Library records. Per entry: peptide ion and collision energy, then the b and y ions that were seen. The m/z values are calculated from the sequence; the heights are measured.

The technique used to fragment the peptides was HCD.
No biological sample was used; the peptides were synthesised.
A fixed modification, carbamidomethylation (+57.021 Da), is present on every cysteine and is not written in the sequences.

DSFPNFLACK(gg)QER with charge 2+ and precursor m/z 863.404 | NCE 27
-----
m_z:175.119 RelativeIntensity:3 annotation:y1
m_z:203.066 RelativeIntensity:1 annotation:b2
m_z:304.162 RelativeIntensity:2 annotation:y2
m_z:350.135 RelativeIntensity:1 annotation:b3
m_z:432.220 RelativeIntensity:3 annotation:y3
m_z:561.230 RelativeIntensity:1 annotation:b5
m_z:583.293 RelativeIntensity:2 annotation:y8^2
m_z:640.314 RelativeIntensity:2 annotation:y9^2
m_z:674.358 RelativeIntensity:4 annotation:y4
m_z:688.841 RelativeIntensity:100 annotation:y10^2
m_z:708.299 RelativeIntensity:5 annotation:b6
m_z:762.375 RelativeIntensity:17 annotation:y11^2
m_z:805.891 RelativeIntensity:1 annotation:y12^2
m_z:821.383 RelativeIntensity:3 annotation:b7
m_z:834.389 RelativeIntensity:15 annotation:y5
m_z:905.426 RelativeIntensity:33 annotation:y6
m_z:1018.510 RelativeIntensity:22 annotation:y7
m_z:1165.578 RelativeIntensity:10 annotation:y8
m_z:1279.621 RelativeIntensity:8 annotation:y9
m_z:1376.674 RelativeIntensity:22 annotation:y10
-----

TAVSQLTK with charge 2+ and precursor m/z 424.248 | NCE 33
-----
m_z:147.113 RelativeIntensity:16 annotation:y1
m_z:173.092 RelativeIntensity:83 annotation:b2
m_z:248.160 RelativeIntensity:37 annotation:y2
m_z:272.160 RelativeIntensity:3 annotation:b3
m_z:361.245 RelativeIntensity:32 annotation:y3
m_z:487.251 RelativeIntensity:1 annotation:b5
m_z:489.303 RelativeIntensity:12 annotation:y4
m_z:576.335 RelativeIntensity:97 annotation:y5
m_z:600.335 RelativeIntensity:1 annotation:b6
m_z:675.404 RelativeIntensity:100 annotation:y6
m_z:746.441 RelativeIntensity:27 annotation:y7
-----

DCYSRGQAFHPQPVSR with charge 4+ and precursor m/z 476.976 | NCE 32
-----
m_z:175.119 RelativeIntensity:25 annotation:y1
m_z:229.640 RelativeIntensity:4 annotation:y4^2
m_z:262.151 RelativeIntensity:28 annotation:y2
m_z:276.065 RelativeIntensity:18 annotation:b2
m_z:342.195 RelativeIntensity:38 annotation:y6^2
m_z:361.219 RelativeIntensity:4 annotation:y3
m_z:410.725 RelativeIntensity:8 annotation:y7^2
m_z:458.272 RelativeIntensity:86 annotation:y4
m_z:460.581 RelativeIntensity:3 annotation:y12^3
m_z:484.259 RelativeIntensity:6 annotation:y8^2
m_z:489.592 RelativeIntensity:49 annotation:y13^3
m_z:519.778 RelativeIntensity:6 annotation:y9^2
m_z:543.946 RelativeIntensity:100 annotation:y14^3
m_z:586.331 RelativeIntensity:8 annotation:y5
m_z:597.290 RelativeIntensity:14 annotation:y15^3
m_z:612.318 RelativeIntensity:6 annotation:y11^2
m_z:683.383 RelativeIntensity:50 annotation:y6
m_z:820.442 RelativeIntensity:3 annotation:y7
m_z:938.378 RelativeIntensity:3 annotation:b8
m_z:1085.447 RelativeIntensity:4 annotation:b9
-----

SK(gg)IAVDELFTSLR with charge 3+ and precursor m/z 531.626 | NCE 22
-----
m_z:175.119 RelativeIntensity:2 annotation:y1
m_z:238.645 RelativeIntensity:1 annotation:y4^2
m_z:288.203 RelativeIntensity:3 annotation:y2
m_z:312.179 RelativeIntensity:25 annotation:y5^2
m_z:330.177 RelativeIntensity:3 annotation:b2
m_z:364.701 RelativeIntensity:3 annotation:b6^2
m_z:368.721 RelativeIntensity:7 annotation:y6^2
m_z:375.235 RelativeIntensity:18 annotation:y3
m_z:429.222 RelativeIntensity:15 annotation:b7^2
m_z:433.243 RelativeIntensity:1 annotation:y7^2
m_z:443.261 RelativeIntensity:4 annotation:b3
m_z:476.283 RelativeIntensity:69 annotation:y4
m_z:485.764 RelativeIntensity:13 annotation:b8^2
m_z:490.756 RelativeIntensity:2 annotation:y8^2
m_z:514.298 RelativeIntensity:6 annotation:b4
m_z:540.290 RelativeIntensity:1 annotation:y9^2
m_z:559.298 RelativeIntensity:6 annotation:b9^2
m_z:609.822 RelativeIntensity:4 annotation:b10^2
m_z:613.367 RelativeIntensity:12 annotation:b5
m_z:623.351 RelativeIntensity:100 annotation:y5
m_z:728.394 RelativeIntensity:10 annotation:b6
m_z:736.435 RelativeIntensity:12 annotation:y6
m_z:857.436 RelativeIntensity:64 annotation:b7
m_z:865.478 RelativeIntensity:2 annotation:y7
m_z:970.520 RelativeIntensity:33 annotation:b8
m_z:980.505 RelativeIntensity:2 annotation:y8
-----

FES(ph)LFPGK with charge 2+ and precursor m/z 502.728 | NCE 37
-----
m_z:147.113 RelativeIntensity:31 annotation:y1
m_z:204.134 RelativeIntensity:19 annotation:y2
m_z:277.118 RelativeIntensity:10 annotation:b2
m_z:301.187 RelativeIntensity:100 annotation:y3
m_z:448.255 RelativeIntensity:12 annotation:y4
-----

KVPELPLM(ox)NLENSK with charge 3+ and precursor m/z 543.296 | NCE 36
-----
m_z:147.113 RelativeIntensity:17 annotation:y1
m_z:228.171 RelativeIntensity:17 annotation:b2
m_z:234.145 RelativeIntensity:24 annotation:y2
m_z:325.223 RelativeIntensity:3 annotation:b3
m_z:332.705 RelativeIntensity:20 annotation:b6^2
m_z:348.188 RelativeIntensity:41 annotation:y3
m_z:426.200 RelativeIntensity:3 annotation:y7^2
m_z:454.266 RelativeIntensity:17 annotation:b4
m_z:462.765 RelativeIntensity:1 annotation:b8^2
m_z:477.230 RelativeIntensity:47 annotation:y4
m_z:531.268 RelativeIntensity:15 annotation:y9^2
m_z:567.350 RelativeIntensity:100 annotation:b5
m_z:590.314 RelativeIntensity:27 annotation:y5
m_z:664.403 RelativeIntensity:7 annotation:b6
m_z:704.357 RelativeIntensity:59 annotation:y6
m_z:777.487 RelativeIntensity:33 annotation:b7
m_z:851.393 RelativeIntensity:31 annotation:y7
m_z:924.522 RelativeIntensity:1 annotation:b8
m_z:964.477 RelativeIntensity:11 annotation:y8
m_z:1038.565 RelativeIntensity:3 annotation:b9
m_z:1061.530 RelativeIntensity:13 annotation:y9
m_z:1174.614 RelativeIntensity:1 annotation:y10
-----